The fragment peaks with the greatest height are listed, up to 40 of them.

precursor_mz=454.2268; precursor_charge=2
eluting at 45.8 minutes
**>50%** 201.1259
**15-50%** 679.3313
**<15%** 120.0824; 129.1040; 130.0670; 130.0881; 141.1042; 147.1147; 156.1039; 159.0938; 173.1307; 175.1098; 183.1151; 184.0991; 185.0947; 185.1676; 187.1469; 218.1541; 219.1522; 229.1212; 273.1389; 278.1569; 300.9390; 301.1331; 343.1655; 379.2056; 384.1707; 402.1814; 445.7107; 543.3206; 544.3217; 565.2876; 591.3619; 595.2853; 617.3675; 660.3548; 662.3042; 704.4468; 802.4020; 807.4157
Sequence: DLNWTMK (very high)
Calculated mass: 906.4269 Da | Precursor error: +13.3 ppm | Share of listed intensity explained: 79% | Neutral mass: 906.439 Da | Residues the ladder does not order: D1-L2
Matched peaks: 147.1147 [y1] | 278.1569 [y2] | 379.2056 [y3] | 565.2876 [y4] | 679.3313 [y5] | 229.1212 [b2] | 343.1655 [b3] | 129.1040 [y1-H2O] | 130.0881 [y1-NH3] | 662.3042 [y5-NH3] | 201.1259 [a2] | 445.7107 [precursor-NH3^2] | 273.1389 [int(NW-CO)] | 301.1331 [int(NW)] | 384.1707 [int(NWT-H2O)] | 402.1814 [int(NWT)] | 159.0938 [imm(W)]

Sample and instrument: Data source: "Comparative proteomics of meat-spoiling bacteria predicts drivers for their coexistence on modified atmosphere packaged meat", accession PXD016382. The sample: material: bacterial cells; medium: meat simulation medium; time: exponential growth phase. Protease for the digest: trypsin. Spectra from Q Exactive HF-X, fragmentation method HCD.